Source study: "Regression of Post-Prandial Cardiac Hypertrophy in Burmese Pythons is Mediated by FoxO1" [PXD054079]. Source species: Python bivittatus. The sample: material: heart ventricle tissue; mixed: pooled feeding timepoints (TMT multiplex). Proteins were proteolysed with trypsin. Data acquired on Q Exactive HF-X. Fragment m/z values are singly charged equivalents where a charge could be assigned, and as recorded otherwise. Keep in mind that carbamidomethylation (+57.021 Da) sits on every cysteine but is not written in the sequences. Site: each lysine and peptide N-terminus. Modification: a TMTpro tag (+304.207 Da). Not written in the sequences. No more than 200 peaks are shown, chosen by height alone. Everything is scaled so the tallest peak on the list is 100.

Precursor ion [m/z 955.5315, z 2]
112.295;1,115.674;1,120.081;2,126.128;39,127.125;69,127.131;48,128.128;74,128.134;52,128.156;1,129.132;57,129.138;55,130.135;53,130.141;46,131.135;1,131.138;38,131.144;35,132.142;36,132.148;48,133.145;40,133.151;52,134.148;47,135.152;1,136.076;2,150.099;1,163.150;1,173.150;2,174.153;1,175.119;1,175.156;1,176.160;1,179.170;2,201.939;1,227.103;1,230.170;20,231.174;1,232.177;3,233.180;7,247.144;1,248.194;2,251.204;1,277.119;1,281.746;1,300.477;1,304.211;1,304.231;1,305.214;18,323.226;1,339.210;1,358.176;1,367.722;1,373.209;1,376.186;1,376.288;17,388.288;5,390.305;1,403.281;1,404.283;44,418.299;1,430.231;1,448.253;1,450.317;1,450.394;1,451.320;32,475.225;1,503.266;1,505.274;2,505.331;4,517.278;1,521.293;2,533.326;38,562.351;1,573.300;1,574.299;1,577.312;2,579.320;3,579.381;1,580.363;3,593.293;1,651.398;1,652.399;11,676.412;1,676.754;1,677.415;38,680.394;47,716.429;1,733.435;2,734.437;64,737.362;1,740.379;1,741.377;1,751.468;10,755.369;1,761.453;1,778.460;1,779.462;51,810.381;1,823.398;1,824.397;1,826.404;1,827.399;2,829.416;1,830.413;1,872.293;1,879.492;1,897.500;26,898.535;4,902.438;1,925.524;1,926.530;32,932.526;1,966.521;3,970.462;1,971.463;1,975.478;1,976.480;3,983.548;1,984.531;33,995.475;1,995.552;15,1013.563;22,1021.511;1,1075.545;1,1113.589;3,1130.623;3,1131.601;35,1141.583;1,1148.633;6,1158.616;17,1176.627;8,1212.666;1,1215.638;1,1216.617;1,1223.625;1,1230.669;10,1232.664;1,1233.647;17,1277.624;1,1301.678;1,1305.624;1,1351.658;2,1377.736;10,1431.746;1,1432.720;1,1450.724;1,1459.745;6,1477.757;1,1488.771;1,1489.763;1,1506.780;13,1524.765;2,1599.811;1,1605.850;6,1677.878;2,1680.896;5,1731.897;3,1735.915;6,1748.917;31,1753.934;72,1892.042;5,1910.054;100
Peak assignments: immonium F = 120.081; reporter ion = 126.128; reporter ion = 127.125; reporter ion = 127.131; reporter ion = 128.128; reporter ion = 128.134; reporter ion = 129.132; reporter ion = 129.138; reporter ion = 130.135; reporter ion = 130.141; reporter ion = 131.135; reporter ion = 131.138; reporter ion = 131.144; reporter ion = 132.142; reporter ion = 132.148; reporter ion = 133.145; reporter ion = 133.151; reporter ion = 134.148; reporter ion = 135.152; immonium Y = 136.076; int. PE = 227.103; int. FV = 247.144; int. EF = 277.119; whole tag = 305.214; int. EFV-18 = 358.176; int. EFV = 376.186; a_1 = 376.288; b_1 = 404.283; y_1 = 451.320; a_2 = 505.331; b_2 = 533.326; y_2-18 = 562.351; y_2 = 580.363; a_3 = 652.399; y_3 = 677.415; b_3 = 680.394; y_4-18 = 716.429; y_4 = 734.437; a_4 = 751.468; b_4-18 = 761.453; b_4 = 779.462; y_5-18 = 879.492; y_5 = 897.500; a_5 = 898.535; b_5 = 926.530; y_6-18 = 966.521; y_6 = 984.531; b_6-18 = 995.552; b_6 = 1013.563; y_7-18 = 1113.589; y_7 = 1131.601; a_7 = 1148.633; b_7-18 = 1158.616; b_7 = 1176.627; y_8-18 = 1212.666; b_8-18 = 1215.638; y_8 = 1230.669; b_8 = 1233.647; y_9 = 1377.736; a_10 = 1431.746; b_10 = 1459.745; y_10-18 = 1488.771; y_10-18+i = 1489.763; y_10 = 1506.780; prec = 1910.054
Peptide call: VEFVFSYGPEK (confident)
Calculated mass: 1909.0482 Da
Precursor error: +0.1 ppm
Matched intensity: 86%
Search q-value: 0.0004
Species: Python bivittatus
Observed mass: 1909.048 Da
Order taken from the database: none